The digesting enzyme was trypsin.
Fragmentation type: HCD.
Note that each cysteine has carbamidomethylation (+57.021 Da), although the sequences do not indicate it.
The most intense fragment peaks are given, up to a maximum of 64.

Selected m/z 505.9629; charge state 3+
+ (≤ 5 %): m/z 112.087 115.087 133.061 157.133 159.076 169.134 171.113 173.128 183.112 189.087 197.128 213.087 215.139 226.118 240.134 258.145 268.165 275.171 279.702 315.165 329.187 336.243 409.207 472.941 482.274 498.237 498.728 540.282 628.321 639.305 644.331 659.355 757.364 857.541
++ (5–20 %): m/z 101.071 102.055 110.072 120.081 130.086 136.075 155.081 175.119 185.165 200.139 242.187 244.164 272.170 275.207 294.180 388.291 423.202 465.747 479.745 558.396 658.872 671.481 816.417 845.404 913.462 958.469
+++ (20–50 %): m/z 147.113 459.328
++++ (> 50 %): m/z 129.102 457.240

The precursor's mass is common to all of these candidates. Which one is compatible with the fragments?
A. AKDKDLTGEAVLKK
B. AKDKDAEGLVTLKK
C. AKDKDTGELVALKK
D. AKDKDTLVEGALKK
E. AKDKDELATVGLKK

Which one? C, AKDKDTGELVALKK. The number of matched b and y ions is 10 for A, 6 for B, 15 for C, 8 for D and 6 for E.

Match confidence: 99%
Ion assignments:
ion	m/z
y1-H2O	129.102
y4	459.328
y1	147.113
y5	558.396
y1-NH3	130.086
y12^2	658.872
b8	845.404
y2	275.207
b9^2	479.745
b2	200.139
imm(E)	102.055
y6	671.481
b8^2	423.202
y3	388.291
y5^2	279.702
y6^2	336.243
y8	857.541
b3	315.165
b2-NH3	183.112